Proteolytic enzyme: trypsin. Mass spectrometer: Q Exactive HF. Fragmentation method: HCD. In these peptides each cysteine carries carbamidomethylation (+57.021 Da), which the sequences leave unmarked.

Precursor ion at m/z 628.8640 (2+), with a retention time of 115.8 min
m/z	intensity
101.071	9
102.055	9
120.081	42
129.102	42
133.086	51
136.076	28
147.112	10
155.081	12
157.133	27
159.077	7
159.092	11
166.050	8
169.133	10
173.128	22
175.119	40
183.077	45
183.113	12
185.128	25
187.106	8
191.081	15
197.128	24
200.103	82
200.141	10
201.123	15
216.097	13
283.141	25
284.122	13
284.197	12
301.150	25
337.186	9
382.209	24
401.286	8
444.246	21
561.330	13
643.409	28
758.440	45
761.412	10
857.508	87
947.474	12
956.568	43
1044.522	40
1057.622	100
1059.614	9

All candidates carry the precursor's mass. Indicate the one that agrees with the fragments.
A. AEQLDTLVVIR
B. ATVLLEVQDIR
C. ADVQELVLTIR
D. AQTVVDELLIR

AQTVVDELLIR, listed as D.

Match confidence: 99%
Labelled peaks: immonium Q (101.071), immonium E (102.055), TV-CO internal (173.128), y1 (175.119), b2-NH3 (183.077), TV-H2O internal (183.113), b2 (200.103), TV internal (201.123), b3-H2O (283.141), b3-NH3 (284.122), b3 (301.150), b4-H2O (382.209), y3 (401.286), y5 (643.409), y6 (758.440), y7 (857.508), y8 (956.568), y9 (1057.622)